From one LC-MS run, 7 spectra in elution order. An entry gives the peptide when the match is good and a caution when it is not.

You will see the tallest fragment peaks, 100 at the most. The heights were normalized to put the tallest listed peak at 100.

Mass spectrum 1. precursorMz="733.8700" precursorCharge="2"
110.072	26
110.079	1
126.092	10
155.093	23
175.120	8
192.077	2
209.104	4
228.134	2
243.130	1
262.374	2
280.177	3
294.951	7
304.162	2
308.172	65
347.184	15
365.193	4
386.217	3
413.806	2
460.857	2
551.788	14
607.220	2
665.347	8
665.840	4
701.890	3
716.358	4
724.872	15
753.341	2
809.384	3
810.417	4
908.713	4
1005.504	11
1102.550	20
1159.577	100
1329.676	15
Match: (+42.01)-HKGPPVFTQEER (favoured); else HK(+42.01)GPPVFTQEER (outside chance)
Protein's organism: Homo sapiens
Neutral mass: 1465.725 Da
Assignments (first sequence):
y1	175.120
y2	304.162
y6	809.384
y8	1005.504
y9	1102.550
y9²⁺	551.788
y10	1159.577
b2	308.172
b3	365.193
b3-H2O	347.184
a2	280.177
precursor-H2O²⁺	724.872
imm H	110.072

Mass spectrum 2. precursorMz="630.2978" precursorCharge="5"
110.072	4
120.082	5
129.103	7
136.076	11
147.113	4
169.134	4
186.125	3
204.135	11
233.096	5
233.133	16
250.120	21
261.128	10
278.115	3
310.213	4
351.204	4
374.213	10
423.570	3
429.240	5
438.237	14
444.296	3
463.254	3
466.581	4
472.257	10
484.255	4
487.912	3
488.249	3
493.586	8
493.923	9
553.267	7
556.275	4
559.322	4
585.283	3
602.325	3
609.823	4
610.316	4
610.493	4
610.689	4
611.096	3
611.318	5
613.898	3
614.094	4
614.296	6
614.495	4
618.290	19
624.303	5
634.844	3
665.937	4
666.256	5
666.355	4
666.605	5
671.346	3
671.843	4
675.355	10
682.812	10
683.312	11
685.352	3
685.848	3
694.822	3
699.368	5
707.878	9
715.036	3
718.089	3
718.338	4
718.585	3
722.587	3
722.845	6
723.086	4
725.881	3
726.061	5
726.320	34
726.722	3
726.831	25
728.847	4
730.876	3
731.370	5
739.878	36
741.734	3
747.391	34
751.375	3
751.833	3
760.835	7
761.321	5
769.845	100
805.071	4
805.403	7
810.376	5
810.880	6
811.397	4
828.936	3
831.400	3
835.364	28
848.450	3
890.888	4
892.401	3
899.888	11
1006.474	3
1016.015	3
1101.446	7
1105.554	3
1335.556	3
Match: M(+15.99)LLVTKAHHSSQEMSSEYREYADSFGK (secure)
PTMs: oxidation on M1
Share of listed intensity explained: 52%
Bond coverage: 14 of 26
Protein's organism: Homo sapiens
Neutral mass: 3146.453 Da
Assignments:
y1	147.113
y2	204.135
y3	351.204
y4	438.237
y5	553.267
y6	624.303
y10²⁺	618.290
y11²⁺	682.812
y13²⁺	769.845
y14²⁺	835.364
y15²⁺	899.888
y23³⁺	892.401
b2	261.128
b3	374.213
b12²⁺	675.355
b13²⁺	739.878
b13³⁺	493.586
b14²⁺	805.403
y1-H2O	129.103
y2-H2O	186.125
y13-H2O²⁺	760.835
y15-H2O²⁺	890.888
b3-CH4SO	310.213
b11-H2O²⁺	602.325
b12-H2O²⁺	666.355
b13-H2O²⁺	730.876
b13-NH3²⁺	731.370
a2	233.133
imm H	110.072
imm F	120.082
imm Y	136.076
b13³⁺ 13C	493.923
y11²⁺ 13C	683.312

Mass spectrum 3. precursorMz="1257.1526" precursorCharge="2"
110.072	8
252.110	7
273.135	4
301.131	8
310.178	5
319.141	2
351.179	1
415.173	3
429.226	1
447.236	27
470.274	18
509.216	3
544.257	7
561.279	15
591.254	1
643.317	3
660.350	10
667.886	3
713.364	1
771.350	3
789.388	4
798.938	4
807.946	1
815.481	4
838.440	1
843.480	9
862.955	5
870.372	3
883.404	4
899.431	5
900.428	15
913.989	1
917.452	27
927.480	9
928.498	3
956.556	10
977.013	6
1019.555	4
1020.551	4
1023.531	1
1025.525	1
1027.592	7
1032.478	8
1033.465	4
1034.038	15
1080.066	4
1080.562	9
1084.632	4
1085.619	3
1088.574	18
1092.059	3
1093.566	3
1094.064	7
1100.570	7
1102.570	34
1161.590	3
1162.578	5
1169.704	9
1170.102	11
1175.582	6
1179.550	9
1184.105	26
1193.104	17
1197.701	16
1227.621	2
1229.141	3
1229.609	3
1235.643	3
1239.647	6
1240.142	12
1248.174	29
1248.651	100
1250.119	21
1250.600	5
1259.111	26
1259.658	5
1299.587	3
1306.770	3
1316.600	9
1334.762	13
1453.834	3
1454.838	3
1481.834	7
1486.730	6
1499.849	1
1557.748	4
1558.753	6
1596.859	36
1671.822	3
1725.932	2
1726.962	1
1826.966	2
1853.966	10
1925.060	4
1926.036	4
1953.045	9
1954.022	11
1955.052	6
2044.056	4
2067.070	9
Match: LAERPYIIAGLHFDQEVNHYK (secure)
PTMs: none
Share of listed intensity explained: 70%
Bond coverage: 16 of 20
Protein's organism: Homo sapiens
Neutral mass: 2512.291 Da
Assignments:
y2	310.178
y3	447.236
y4	561.279
y5	660.350
y6	789.388
y7	917.452
y8	1032.478
y9	1179.550
y10	1316.600
y12	1486.730
y13	1557.748
y17	2044.056
y18²⁺	1100.570
b4	470.274
b7	843.480
b8	956.556
b9	1027.592
b10	1084.632
b11	1197.701
b12	1334.762
b12²⁺	667.886
b13	1481.834
b14	1596.859
b14²⁺	798.938
b15²⁺	862.955
b16	1853.966
b16²⁺	927.480
b17	1953.045
b17²⁺	977.013
b18	2067.070
b18²⁺	1034.038
b19²⁺	1102.570
b20²⁺	1184.105
y3-H2O	429.226
y4-NH3	544.257
y5-NH3	643.317
y7-H2O	899.431
y7-NH3	900.428
y10-NH3	1299.587
y18-NH3²⁺	1092.059
b6-NH3	713.364
b18-NH3²⁺	1025.525
b19-H2O²⁺	1093.566
b19-NH3²⁺	1094.064
b20-NH3²⁺	1175.582
a7	815.481
a11	1169.704
a12	1306.770
a13	1453.834
precursor-NH3²⁺	1248.651
internal-NH	252.110
internal-HY-CO	273.135
internal-HY	301.131
internal-VNH	351.179
internal-NHY	415.173
imm H	110.072
a13 13C	1454.838
y13 13C	1558.753

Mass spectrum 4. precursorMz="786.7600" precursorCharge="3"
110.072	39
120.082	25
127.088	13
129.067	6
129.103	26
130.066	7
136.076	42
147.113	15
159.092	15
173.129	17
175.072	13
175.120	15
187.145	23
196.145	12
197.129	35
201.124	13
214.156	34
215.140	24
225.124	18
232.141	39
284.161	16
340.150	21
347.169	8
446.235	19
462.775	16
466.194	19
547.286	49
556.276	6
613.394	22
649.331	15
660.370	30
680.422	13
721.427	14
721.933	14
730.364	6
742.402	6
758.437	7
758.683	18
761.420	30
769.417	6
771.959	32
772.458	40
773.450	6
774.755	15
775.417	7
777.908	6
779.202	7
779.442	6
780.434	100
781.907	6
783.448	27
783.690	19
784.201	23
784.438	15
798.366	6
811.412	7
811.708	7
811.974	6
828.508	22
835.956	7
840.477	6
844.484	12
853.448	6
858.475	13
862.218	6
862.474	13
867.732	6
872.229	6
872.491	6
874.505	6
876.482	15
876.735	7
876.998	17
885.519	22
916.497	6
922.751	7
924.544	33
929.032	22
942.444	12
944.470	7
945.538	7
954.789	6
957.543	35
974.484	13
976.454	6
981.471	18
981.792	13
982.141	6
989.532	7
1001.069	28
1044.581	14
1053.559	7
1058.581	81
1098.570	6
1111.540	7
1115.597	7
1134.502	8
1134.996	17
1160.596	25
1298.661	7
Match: Q(+0.98)IDSGSNLTTDLIVQRIITNR (secure)
PTMs: deamidation on Q1
Share of listed intensity explained: 26%
Bond coverage: 10 of 20
Protein's organism: Homo sapiens
Neutral mass: 2357.258 Da
Assignments:
y1	175.120
y10²⁺	613.394
y12²⁺	721.427
y13²⁺	771.959
y14²⁺	828.508
y15²⁺	885.519
y16²⁺	929.032
y17²⁺	957.543
y18²⁺	1001.069
y19²⁺	1058.581
y15-NH3²⁺	876.998
b2-H2O	225.124
b3-H2O	340.150
b8-H2O	798.366
a2	215.140
y12²⁺ 13C	721.933
y13²⁺ 13C	772.458

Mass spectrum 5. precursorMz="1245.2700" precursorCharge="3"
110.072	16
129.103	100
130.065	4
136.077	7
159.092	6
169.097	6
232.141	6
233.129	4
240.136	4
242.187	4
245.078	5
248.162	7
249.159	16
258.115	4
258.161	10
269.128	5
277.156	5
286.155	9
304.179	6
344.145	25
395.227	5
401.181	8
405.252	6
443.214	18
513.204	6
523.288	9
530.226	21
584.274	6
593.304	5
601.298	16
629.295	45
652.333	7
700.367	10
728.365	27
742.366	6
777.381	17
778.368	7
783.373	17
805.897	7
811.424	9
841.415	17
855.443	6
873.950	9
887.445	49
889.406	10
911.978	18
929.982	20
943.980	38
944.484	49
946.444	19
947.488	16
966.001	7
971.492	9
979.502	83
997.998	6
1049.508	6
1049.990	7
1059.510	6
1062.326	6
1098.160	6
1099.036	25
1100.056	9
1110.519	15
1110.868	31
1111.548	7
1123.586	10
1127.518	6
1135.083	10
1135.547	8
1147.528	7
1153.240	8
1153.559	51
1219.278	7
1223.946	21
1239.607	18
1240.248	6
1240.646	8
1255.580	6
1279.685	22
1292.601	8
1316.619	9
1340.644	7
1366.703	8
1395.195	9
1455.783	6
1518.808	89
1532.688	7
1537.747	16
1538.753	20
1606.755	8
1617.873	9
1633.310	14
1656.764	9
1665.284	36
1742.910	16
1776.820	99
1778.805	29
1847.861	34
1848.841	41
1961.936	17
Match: YLKPSGNM(+15.99)FPTIGDVHLAPFTDEQLYMEQFTK (secure)
PTMs: oxidation on M8
Share of listed intensity explained: 46%
Bond coverage: 17 of 31
Protein's organism: Homo sapiens
Neutral mass: 3732.788 Da
Assignments:
y2	248.162
y3	395.227
y4	523.288
y5	652.333
y6	783.373
y7	946.444
y8	1059.510
y10	1316.619
y12	1532.688
y14	1776.820
y15	1847.861
y17²⁺	1049.508
y18²⁺	1099.036
y23²⁺	1340.644
y29²⁺	1665.284
y29³⁺	1110.519
b2	277.156
b3	405.252
b14	1537.747
b16²⁺	887.445
b17²⁺	943.980
b18²⁺	979.502
y1-H2O	129.103
y19-H2O²⁺	1147.528
y29-NH3²⁺	1656.764
a2	249.159
precursor-CH4SO³⁺	1223.946
precursor-NH3³⁺	1239.607
imm H	110.072
imm Y	136.077
b17²⁺ 13C	944.484
b14 13C	1538.753

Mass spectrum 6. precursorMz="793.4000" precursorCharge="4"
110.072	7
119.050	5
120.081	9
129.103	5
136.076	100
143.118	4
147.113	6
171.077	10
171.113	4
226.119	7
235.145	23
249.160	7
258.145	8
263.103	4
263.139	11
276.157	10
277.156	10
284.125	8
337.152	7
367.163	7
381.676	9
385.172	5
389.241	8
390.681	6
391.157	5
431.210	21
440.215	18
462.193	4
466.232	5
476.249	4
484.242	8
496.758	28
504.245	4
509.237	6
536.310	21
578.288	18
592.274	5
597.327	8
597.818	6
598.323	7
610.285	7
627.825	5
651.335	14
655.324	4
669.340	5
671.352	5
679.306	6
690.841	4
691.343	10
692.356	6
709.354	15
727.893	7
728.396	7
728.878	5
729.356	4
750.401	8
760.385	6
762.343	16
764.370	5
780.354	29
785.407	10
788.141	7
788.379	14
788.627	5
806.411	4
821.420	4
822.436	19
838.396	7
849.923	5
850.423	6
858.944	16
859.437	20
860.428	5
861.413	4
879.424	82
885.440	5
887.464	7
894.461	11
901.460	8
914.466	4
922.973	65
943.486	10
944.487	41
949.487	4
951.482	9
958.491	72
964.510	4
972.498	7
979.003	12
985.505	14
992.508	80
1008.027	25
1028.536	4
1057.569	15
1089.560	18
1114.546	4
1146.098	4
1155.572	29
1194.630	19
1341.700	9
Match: (+42.01)-EPQPGETVIYVAGAFDLFHIGHVDFLEK (secure)
PTMs: acetylation on the N-terminus
Share of listed intensity explained: 51%
Bond coverage: 20 of 27
Protein's organism: Homo sapiens
Neutral mass: 3169.571 Da
Assignments:
y1	147.113
y2	276.157
y3	389.241
y4	536.310
y5	651.335
y6	750.401
y7	887.464
y8	944.487
y9	1057.569
y10	1194.630
y10²⁺	597.818
y11	1341.700
y11²⁺	671.352
y12²⁺	727.893
y13²⁺	785.407
y14²⁺	858.944
y15²⁺	894.461
y16²⁺	922.973
y17²⁺	958.491
y18²⁺	1008.027
y19²⁺	1089.560
y20²⁺	1146.098
y1-H2O	129.103
y2-H2O	258.145
y14-NH3²⁺	850.423
y16-NH3²⁺	914.466
y17-H2O²⁺	949.487
internal-VA-CO	143.118
internal-VA	171.113
internal-PQ	226.119
internal-YV-CO	235.145
internal-IY-CO	249.160
internal-FD	263.103
internal-YV	263.139
internal-IY	277.156
internal-PGE	284.125
internal-PGET	385.172
internal-PGETV	484.242
internal-PQPGE	509.237
internal-PGETVI	597.327
internal-PQPGET	610.285
imm H	110.072
imm F	120.081
imm Y	136.076
y10²⁺ 13C	598.323
y12²⁺ 13C	728.396

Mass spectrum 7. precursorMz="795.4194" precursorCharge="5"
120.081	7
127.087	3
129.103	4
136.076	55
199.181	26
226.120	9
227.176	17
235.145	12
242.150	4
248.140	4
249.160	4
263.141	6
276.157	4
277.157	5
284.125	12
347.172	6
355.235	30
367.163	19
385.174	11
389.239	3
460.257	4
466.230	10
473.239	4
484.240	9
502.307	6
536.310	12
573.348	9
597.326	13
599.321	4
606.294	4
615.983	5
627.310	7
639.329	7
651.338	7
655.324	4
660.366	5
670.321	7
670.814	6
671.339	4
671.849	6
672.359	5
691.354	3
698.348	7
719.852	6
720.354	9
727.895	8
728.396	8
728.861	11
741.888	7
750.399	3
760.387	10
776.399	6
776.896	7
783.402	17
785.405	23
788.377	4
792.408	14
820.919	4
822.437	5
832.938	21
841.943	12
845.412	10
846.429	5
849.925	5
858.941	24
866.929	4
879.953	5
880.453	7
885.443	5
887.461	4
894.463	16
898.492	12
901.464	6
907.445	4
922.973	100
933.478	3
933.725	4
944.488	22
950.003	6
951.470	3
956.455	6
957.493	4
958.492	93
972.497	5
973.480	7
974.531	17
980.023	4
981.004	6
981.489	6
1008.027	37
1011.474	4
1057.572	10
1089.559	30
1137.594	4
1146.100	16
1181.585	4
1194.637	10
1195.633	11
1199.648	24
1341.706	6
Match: IIQFASGKEPQPGETVIYVAGAFDLFHIGHVDFLEK (secure)
PTMs: none
Share of listed intensity explained: 77%
Bond coverage: 28 of 35
Protein's organism: Homo sapiens
Neutral mass: 3972.061 Da
Assignments:
y2	276.157
y3	389.239
y4	536.310
y5	651.338
y6	750.399
y7	887.461
y8	944.488
y9	1057.572
y10	1194.637
y11	1341.706
y12²⁺	727.895
y13²⁺	785.405
y14²⁺	858.941
y15²⁺	894.463
y16²⁺	922.973
y17²⁺	958.492
y17³⁺	639.329
y18²⁺	1008.027
y18³⁺	672.359
y19²⁺	1089.559
y20²⁺	1146.100
y21²⁺	1195.633
b2	227.176
b3	355.235
b4	502.307
b5	573.348
b6	660.366
b9	974.531
b11	1199.648
b14²⁺	741.888
b15²⁺	792.408
b16²⁺	841.943
b17²⁺	898.492
b18²⁺	980.023
y1-H2O	129.103
y13-H2O²⁺	776.399
y13-NH3²⁺	776.896
y20-NH3²⁺	1137.594
b15-H2O²⁺	783.402
b16-H2O²⁺	832.938
a2	199.181
internal-PQ	226.120
internal-YV-CO	235.145
internal-IQ	242.150
internal-IY-CO	249.160
internal-YV	263.141
internal-IY	277.157
internal-PGE	284.125
internal-QFA	347.172
internal-PGET	385.174
internal-IQFA	460.257
internal-PGETV	484.240
internal-PGETVI	597.326
imm F	120.081
imm Y	136.076
y12²⁺ 13C	728.396

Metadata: Taxonomy: Homo sapiens. For digestion, trypsin was used. Fragmentation was carried out by HCD.